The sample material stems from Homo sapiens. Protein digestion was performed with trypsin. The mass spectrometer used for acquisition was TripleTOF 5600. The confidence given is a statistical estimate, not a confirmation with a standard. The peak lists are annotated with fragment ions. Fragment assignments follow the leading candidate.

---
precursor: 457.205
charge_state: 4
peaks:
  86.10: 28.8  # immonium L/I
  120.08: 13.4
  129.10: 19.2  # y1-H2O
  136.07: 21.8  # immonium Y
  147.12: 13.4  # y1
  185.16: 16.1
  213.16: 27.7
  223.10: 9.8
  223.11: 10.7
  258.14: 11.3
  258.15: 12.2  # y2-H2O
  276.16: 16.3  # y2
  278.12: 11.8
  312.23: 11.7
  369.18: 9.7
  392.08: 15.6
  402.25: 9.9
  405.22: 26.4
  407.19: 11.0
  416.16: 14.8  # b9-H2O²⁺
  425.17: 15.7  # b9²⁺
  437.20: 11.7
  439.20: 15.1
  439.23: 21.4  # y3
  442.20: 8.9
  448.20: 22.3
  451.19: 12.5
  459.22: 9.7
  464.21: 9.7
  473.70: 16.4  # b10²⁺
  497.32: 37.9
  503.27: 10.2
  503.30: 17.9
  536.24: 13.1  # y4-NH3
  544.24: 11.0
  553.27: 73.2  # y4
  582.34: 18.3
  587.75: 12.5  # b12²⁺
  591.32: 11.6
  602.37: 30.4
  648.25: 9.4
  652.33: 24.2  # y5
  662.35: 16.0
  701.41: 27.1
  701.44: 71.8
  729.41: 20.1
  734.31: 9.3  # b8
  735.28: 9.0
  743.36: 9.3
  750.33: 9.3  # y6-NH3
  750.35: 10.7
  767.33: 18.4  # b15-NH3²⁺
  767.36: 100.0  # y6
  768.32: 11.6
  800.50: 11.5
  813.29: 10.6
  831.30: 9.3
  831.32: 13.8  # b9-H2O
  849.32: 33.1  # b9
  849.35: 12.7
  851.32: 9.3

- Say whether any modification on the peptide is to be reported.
  No, none to report.

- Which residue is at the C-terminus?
  Residue: lysine (K).

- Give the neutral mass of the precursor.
  The calculation (m/z − 1.00728) × 4 returns 1824.791 Da.

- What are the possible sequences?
  GGSDDSSKDPIDVNYEK
Match confidence: 0.99